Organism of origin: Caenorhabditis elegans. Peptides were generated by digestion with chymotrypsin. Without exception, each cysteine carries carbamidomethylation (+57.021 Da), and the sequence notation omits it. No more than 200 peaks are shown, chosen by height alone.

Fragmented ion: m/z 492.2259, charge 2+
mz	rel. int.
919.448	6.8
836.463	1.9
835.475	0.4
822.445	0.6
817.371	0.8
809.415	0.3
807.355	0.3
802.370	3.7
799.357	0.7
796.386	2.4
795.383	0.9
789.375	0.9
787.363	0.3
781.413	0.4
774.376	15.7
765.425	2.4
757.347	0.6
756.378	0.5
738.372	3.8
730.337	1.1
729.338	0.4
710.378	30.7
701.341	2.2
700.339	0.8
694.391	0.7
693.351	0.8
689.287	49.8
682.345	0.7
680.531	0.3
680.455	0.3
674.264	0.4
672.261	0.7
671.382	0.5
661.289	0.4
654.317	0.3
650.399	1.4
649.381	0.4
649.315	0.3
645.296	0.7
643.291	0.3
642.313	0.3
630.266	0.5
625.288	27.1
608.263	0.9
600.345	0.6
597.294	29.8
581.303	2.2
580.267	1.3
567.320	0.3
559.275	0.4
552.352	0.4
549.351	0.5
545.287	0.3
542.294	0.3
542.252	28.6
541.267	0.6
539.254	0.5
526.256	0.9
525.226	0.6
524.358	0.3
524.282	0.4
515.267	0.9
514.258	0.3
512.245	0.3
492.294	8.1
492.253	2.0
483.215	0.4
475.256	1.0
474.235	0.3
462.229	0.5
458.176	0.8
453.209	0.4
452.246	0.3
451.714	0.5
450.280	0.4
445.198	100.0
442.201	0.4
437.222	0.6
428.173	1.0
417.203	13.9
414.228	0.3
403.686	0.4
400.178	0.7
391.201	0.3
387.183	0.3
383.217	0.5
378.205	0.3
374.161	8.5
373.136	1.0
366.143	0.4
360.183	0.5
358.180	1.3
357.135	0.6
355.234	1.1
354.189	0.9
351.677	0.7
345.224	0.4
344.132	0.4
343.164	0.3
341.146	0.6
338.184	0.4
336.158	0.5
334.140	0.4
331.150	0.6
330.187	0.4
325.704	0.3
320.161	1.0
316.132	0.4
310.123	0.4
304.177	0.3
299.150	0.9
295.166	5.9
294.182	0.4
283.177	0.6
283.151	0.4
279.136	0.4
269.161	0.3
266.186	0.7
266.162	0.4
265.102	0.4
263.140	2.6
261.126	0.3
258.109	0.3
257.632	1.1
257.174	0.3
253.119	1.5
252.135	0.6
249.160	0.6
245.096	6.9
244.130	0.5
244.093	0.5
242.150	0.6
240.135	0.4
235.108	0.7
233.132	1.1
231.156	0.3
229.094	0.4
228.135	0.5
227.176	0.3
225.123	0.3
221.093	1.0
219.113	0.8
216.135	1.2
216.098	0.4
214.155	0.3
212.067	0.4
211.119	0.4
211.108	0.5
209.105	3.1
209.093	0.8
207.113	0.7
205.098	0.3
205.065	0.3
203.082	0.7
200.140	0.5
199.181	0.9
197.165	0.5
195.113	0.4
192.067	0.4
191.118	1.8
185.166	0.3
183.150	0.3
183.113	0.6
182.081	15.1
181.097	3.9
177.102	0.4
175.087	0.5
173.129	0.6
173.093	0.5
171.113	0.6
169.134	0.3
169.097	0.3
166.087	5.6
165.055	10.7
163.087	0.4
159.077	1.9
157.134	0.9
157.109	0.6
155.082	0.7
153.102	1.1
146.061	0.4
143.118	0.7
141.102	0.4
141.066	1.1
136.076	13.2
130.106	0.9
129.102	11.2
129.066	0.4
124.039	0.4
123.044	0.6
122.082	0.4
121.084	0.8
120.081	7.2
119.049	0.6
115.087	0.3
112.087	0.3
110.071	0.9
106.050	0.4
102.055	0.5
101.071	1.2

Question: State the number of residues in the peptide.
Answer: 8 amino acid residues.

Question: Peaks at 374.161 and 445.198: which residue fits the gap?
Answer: The separation is 71.037, consistent with alanine (A) at residue mass 71.037.

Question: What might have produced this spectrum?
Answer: RGCAPM[+15.9949]IY 99%

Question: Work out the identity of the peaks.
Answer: 445.198 (b4) | 689.287 (b6) | 542.252 (b5) | 625.288 (b6-CH4SO) | 774.376 (a7) | 182.081 (y1) | 417.203 (a4) | 136.076 (Y immonium) | 374.161 (b3) | 245.096 (int PM[+15.9949]) | 295.166 (y2) | 738.372 (b7-CH4SO) | 802.370 (b7) | 358.180 (int PM[+15.9949]I) | 233.132 (int M[+15.9949]I-CO) | 428.173 (b4-NH3) | 475.256 (y4-CH4SO) | 672.261 (b6-NH3) | 357.135 (b3-NH3) | 525.226 (b5-NH3) | 539.254 (y4) | 442.201 (y3) | 141.102 (int AP-CO) | 661.289 (a6) | 316.132 (int APM[+15.9949]) | 514.258 (a5) | 112.087 (R-NH3 immonium) | 169.097 (int AP) | 378.205 (y3-CH4SO) | 261.126 (int M[+15.9949]I)